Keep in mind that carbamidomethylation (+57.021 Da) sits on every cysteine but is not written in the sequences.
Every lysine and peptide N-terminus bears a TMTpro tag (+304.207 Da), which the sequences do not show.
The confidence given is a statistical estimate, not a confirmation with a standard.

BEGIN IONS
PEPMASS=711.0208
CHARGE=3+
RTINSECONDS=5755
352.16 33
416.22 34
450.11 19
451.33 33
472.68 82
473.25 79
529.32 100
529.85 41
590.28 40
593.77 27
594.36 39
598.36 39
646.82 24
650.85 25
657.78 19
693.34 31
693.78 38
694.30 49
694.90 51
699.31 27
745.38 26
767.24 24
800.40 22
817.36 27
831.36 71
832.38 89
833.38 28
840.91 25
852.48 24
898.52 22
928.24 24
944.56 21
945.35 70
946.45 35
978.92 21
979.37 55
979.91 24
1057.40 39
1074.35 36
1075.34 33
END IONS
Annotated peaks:
mz,ion
945.35,y7
473.25,y7^2
1074.35,y8 +E
594.36,y9^2 +L
590.28,b3 +DAV
944.56,b6 +LQL
529.32,b7^2 +L
593.77,b8^2 +E
694.30,b10^2 +NS
832.38,b12^2 +DC
979.37,b14^2 +MY
928.24,y7-NH3
416.22,y6^2 or b5^2
650.85,y10^2 or b9^2
831.36,y6 or b5
946.45,y7 iso1
Putative peptide: DAVLQLLENSDCMYR (fairly confident, 90%)
Mods: only the fixed ones; Elemental formula: C84[13C]7H148N22[15N]2O30S2; Precursor error: -0.2 ppm; Backbone bonds with an ion: 7 of 14; Taxon: Streptomyces formicae; Measured neutral mass: 2130.041 Da; Stretches of unproven order: D1-V3, L4-L6, N9-S10, D11-C12, M13-Y14

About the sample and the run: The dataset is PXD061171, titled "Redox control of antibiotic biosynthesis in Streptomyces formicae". Organism(s): Streptomyces formicae. Sample details: material: whole-cell biomass; medium: SFM agar; time: 5 days growth. Proteins were subjected to digestion with trypsin. Spectra were acquired by CID fragmentation; the instrument was Orbitrap Eclipse. The fragment scans are low resolution (about ±0.5 m/z).